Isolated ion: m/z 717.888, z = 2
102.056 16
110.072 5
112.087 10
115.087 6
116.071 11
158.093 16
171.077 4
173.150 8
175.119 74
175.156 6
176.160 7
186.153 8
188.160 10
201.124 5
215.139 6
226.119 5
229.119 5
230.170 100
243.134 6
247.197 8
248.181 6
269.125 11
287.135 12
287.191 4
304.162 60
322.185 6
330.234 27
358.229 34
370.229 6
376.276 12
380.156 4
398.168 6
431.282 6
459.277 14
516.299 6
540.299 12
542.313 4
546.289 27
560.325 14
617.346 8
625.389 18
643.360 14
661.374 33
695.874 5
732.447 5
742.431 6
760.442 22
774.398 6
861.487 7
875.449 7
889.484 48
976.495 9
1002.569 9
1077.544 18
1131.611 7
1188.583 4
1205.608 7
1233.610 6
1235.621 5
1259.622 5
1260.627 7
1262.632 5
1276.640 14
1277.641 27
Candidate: (tmt)-QTTTVELEER
Reliability: very high
Mods: a TMT 6/10/11-plex tag on the N-terminus; Formula: C57[13C]4H104N15[15N]O23; Share of listed intensity explained: 70%; Source protein: Myomesin-3 (Myom3, A2ABU4); Precursor neutral mass: 1433.761 Da; Order not shown by the fragments: none
Peak identities:
ion	m/z
Imm-E	102.06
Imm-R-NH3	112.09
y1-NH3	158.09
y1	175.12
internal-TV	201.12
internal-EL-CO	215.14
internal-VE	229.12
cleaved tag	230.17
internal-EL	243.13
y2-NH3	287.14
y2	304.16
a1	330.23
b1	358.23
a2	431.28
b2	459.28
b3-H2O	542.31
y4	546.29
b3	560.33
b4-H2O	643.36
b4	661.37
a5	732.45
b5-H2O	742.43
b5	760.44
y6	774.40
a6	861.49
y7	875.45
b6	889.48
y8	976.50
b7	1002.57
y9	1077.54
b8	1131.61

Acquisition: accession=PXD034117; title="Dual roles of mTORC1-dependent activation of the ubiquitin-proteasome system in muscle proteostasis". The sample comes from Mus musculus. Sample conditions: material: skeletal muscle. The proteins underwent trypsin digestion. Which instrument? Q Exactive HF.